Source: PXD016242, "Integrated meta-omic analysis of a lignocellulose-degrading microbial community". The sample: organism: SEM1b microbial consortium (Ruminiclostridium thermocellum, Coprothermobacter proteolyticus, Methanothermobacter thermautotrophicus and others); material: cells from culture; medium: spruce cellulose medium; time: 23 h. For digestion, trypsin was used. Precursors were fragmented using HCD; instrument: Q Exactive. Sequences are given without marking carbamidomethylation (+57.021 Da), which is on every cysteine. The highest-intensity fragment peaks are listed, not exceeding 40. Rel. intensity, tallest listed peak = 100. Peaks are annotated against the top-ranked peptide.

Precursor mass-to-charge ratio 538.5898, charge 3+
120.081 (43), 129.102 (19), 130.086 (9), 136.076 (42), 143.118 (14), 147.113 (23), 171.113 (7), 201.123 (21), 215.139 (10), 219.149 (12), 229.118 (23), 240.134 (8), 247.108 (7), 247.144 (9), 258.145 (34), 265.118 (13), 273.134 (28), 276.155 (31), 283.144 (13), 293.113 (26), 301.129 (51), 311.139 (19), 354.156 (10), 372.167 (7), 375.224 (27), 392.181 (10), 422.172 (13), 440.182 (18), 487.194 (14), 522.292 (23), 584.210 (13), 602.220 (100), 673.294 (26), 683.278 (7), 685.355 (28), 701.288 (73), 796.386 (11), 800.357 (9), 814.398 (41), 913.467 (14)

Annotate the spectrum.
147.113 = y1 | 276.155 = y2 | 375.224 = y3 | 522.292 = y4 | 685.355 = y5 | 814.398 = y6 | 913.467 = y7 | 301.129 = b2 | 372.167 = b3 | 487.194 = b4 | 602.220 = b5 | 701.288 = b6 | 800.357 = b7 | 129.102 = y1-H2O | 130.086 = y1-NH3 | 258.145 = y2-H2O | 796.386 = y6-H2O | 354.156 = b3-H2O | 584.210 = b5-H2O | 683.278 = b6-H2O | 273.134 = a2 | 673.294 = a6 | 201.123 = int. VE-CO | 219.149 = int. FV-CO | 229.118 = int. VE | 247.144 = int. FV | 265.118 = int. EY-CO | 283.144 = int. YF-CO | 293.113 = int. EY | 311.139 = int. YF | 392.181 = int. VEY | 422.172 = int. EYF-H2O | 440.182 = int. EYF | 120.081 = F immonium | 136.076 = Y immonium

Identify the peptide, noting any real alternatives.
HYADDVVEYFVQ[+0.9840]K
Reliability: 99%
Other candidates: none close